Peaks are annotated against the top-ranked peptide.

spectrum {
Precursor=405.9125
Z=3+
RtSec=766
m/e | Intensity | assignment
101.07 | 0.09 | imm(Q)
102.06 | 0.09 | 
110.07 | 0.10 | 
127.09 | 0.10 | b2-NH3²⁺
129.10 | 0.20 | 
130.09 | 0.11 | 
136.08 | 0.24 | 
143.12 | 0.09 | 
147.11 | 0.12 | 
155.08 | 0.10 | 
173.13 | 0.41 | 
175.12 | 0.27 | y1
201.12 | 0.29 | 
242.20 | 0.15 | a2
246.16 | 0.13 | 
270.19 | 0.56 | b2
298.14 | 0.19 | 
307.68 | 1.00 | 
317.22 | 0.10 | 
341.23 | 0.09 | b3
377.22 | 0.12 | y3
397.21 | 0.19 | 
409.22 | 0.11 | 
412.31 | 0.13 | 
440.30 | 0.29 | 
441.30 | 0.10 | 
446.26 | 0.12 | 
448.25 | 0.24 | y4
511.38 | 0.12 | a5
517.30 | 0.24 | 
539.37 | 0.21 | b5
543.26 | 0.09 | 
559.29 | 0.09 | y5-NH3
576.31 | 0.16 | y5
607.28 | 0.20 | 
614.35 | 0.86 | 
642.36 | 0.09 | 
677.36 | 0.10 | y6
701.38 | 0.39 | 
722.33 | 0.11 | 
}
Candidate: RIAVVTQATTR (prob. 99%)
Modifications: none; Formula: C51H94N18O16; Error: +5.1 ppm; Matched intensity: 28%; Protein's organism: Saccharomyces cerevisiae; Precursor neutral mass: 1214.716 Da; Residues the ladder does not order: R1-I2

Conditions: The sample originates from Saccharomyces cerevisiae. The sample: material: mitochondria; genotype: fmp40 deletion; method: Orbitrap Exploris 480, DDA positive mode. The protein sample was treated with trypsin for digestion. Acquired with HCD fragmentation.